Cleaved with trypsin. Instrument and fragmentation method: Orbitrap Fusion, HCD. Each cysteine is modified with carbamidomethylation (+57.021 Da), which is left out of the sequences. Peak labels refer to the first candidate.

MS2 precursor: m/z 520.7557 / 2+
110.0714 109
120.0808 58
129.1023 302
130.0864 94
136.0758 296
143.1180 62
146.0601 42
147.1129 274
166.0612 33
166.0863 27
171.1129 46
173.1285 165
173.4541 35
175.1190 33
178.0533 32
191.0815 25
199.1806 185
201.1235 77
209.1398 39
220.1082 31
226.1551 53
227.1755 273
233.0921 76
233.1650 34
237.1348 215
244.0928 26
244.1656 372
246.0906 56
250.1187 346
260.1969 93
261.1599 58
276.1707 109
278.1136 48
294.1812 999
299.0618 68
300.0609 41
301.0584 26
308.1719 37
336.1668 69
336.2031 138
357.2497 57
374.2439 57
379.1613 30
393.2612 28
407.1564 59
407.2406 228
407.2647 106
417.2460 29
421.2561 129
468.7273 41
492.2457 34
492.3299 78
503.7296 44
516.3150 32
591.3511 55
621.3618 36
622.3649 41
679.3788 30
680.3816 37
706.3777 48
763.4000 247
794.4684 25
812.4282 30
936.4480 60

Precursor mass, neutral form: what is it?
The neutral mass is 1039.497 Da, from (m/z − 1.00728) × 2.

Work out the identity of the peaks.
- y1+ +K, 147.1129
- y2+ +P, 244.1656
- y3+ +L, 357.2497
- y5+ +AY, 591.3511
- y6+ +D, 706.3777
- y7+ +G, 763.4000
- b2+ +NY, 278.1136
- y1-H2O+, 129.1023
- y1-NH3+, 130.0864
- y2-H2O+, 226.1551
- a2+, 250.1187
- internal-GDA, 244.0928
- internal-YGDA, 407.1564
- imm(Y), 136.0758

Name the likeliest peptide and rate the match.
NYGDAYLPK [0.99]